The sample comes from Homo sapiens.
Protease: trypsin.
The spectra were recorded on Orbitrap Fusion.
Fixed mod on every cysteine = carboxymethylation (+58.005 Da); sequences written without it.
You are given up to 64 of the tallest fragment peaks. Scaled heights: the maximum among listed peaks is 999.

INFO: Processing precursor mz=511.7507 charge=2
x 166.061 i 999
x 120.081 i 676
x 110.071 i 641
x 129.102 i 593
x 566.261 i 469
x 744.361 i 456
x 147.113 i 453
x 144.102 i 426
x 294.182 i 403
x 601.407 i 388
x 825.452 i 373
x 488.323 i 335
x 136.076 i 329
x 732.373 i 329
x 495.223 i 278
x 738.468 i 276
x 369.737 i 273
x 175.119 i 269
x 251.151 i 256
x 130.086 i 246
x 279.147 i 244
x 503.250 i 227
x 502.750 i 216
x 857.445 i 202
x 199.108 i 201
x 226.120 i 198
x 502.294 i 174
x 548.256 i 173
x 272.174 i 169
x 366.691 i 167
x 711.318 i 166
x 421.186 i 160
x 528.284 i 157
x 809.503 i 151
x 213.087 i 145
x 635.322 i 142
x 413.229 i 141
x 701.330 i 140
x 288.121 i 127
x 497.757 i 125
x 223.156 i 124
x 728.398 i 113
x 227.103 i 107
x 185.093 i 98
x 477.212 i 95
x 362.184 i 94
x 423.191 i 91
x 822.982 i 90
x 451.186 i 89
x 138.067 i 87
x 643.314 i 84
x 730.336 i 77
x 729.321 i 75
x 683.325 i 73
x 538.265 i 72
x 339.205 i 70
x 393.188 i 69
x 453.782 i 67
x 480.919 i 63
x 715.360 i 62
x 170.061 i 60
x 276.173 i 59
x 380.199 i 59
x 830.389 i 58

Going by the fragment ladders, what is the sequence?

From precursor m/z 511.7507 and charge 2+, the neutral mass comes to 1021.487 Da.

y series read C-terminus first; origin at water plus a proton (19.018):
y1 147.113: +128.095 = K
y2 294.182: +147.069 = F
y4 528.284: +234.102 = tentatively A + Y, or F + S, or H + P, order unknown
y5 643.314: +115.030 = D
y6 744.361: +101.047 = T
y7 857.445: +113.084 = L/I
From the last y ion to the intact peptide (MH+): 165.05 = H with the terminal +27.99

Here is the b series, read from the N-terminus and starting from a proton (1.007):
b1 166.061: +165.054 = H with the terminal +27.99
b2 279.147: +113.086 = L/I
b3 380.199: +101.052 = T
b4 495.223: +115.024 = D
b5 566.261: +71.038 = A
b6 729.321: +163.060 = Y
From: last b ion; to: whole peptide (MH+ - H2O); difference: 275.16 = tentatively F + K, order unknown

Peptide match (+27.99)-HLTDAYFK; calc. mass 1021.487 Da. The ladders do not distinguish L from I.

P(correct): 90%
Peak assignments: 166.061 b1; 120.081 imm(F); 110.071 imm(H); 129.102 y1-H2O; 566.261 b5; 744.361 y6; 147.113 y1; 294.182 y2; 136.076 imm(Y); 495.223 b4; 251.151 a2; 130.086 y1-NH3; 279.147 b2; 503.250 parent-H2O²⁺ M+1; 502.750 parent-H2O²⁺; 857.445 y7; 548.256 b5-H2O; 711.318 b6-H2O; 528.284 y4; 701.330 a6; 288.121 internal TDA; 477.212 b4-H2O; 362.184 b3-H2O; 451.186 internal TDAY; 138.067 a1; 643.314 y5; 729.321 b6; 538.265 a5; 276.173 y2-H2O; 380.199 b3